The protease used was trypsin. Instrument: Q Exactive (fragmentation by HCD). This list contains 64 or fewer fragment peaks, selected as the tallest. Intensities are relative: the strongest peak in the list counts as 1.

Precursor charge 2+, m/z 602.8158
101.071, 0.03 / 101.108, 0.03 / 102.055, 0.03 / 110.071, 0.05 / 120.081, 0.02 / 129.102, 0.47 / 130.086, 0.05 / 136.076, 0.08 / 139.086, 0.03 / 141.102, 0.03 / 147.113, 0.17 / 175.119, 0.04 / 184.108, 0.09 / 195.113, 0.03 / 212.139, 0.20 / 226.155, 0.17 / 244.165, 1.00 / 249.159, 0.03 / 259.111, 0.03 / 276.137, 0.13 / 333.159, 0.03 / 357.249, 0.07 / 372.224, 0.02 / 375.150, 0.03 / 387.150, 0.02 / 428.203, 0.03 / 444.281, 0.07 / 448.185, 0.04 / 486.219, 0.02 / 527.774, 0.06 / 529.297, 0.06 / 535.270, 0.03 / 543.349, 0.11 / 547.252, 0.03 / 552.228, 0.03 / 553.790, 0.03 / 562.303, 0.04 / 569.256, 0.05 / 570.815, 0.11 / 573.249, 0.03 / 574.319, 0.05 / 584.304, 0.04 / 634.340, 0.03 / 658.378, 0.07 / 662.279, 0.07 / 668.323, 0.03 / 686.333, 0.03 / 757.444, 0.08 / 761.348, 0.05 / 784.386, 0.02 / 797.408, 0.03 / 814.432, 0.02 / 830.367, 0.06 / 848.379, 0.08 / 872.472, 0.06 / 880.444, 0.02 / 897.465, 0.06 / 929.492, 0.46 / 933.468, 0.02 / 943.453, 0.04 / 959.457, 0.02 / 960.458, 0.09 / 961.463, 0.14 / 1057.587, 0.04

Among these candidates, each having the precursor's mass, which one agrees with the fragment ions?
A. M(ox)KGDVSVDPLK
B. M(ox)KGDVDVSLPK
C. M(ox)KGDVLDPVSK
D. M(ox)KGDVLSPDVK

B fits best.

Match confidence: high
Explained peaks: y1 (147.113) | y2 (244.165) | y3 (357.249) | y4 (444.281) | y5 (543.349) | y6 (658.378) | y7 (757.444) | y8 (872.472) | y9 (929.492) | y10 (1057.587) | y10²⁺ (529.297) | b2 (276.137) | b3 (333.159) | b4 (448.185) | b5 (547.252) | b6 (662.279) | b7 (761.348) | b8 (848.379) | b9 (961.463) | y1-H2O (129.102) | y1-NH3 (130.086) | y2-H2O (226.155) | b2-CH4SO (212.139) | b2-NH3 (259.111) | b8-CH4SO (784.386) | b8-H2O (830.367) | b9-CH4SO (897.465) | b9-H2O (943.453) | a9 (933.468) | p-CH4SO²⁺ (570.815) | int. GDVD (387.150) | imm. K (101.108)